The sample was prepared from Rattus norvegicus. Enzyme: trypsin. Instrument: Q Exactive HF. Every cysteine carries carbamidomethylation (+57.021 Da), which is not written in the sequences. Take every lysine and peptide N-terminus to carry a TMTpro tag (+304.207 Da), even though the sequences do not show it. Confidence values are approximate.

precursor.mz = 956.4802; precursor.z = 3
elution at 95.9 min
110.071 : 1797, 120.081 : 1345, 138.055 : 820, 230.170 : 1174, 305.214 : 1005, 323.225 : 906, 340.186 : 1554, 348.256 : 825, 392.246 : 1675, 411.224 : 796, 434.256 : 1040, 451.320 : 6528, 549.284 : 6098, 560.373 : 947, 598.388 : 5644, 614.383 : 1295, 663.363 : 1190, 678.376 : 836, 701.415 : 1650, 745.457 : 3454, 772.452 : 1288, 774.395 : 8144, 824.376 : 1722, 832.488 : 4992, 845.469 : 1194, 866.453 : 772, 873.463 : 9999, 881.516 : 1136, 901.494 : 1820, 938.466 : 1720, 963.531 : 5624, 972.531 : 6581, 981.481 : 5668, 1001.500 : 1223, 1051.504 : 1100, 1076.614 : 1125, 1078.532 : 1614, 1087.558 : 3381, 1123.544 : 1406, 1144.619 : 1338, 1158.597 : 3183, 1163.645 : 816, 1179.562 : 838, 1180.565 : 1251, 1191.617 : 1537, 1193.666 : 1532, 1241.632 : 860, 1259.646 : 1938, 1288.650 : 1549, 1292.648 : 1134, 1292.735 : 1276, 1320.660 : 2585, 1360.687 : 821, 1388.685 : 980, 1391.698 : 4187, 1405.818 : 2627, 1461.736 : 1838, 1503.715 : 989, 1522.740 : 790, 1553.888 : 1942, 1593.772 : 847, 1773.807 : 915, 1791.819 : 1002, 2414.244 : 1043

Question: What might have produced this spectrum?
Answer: EDPQVVDATEN[Deamidated]SNSIMSFFK (85%); or EDPQVVDATENSN[Deamidated]SIMSFFK (10%)
Positional isomers that this scan does not fully resolve.

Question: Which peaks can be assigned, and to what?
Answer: 120.081 (imm F), 305.214 (intact tag), 434.256 (b1), 451.320 (y1), 549.284 (b2), 598.388 (y2), 745.457 (y3), 774.395 (b4), 832.488 (y4), 845.469 (a5), 873.463 (b5), 963.531 (y5), 972.531 (b6), 1076.614 (y6), 1087.558 (b7), 1158.597 (b8), 1163.645 (y7), 1241.632 (b9-H2O), 1259.646 (b9), 1360.687 (a10), 1388.685 (b10), 1461.736 (y10-H2O), 1503.715 (b11), 1773.807 (b14-H2O), 1791.819 (b14)

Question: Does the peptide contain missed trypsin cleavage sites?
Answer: No missed sites.

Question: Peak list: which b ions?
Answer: b1, b2, b4, b5, b6, b7, b8, b9, b10, b11 and b14.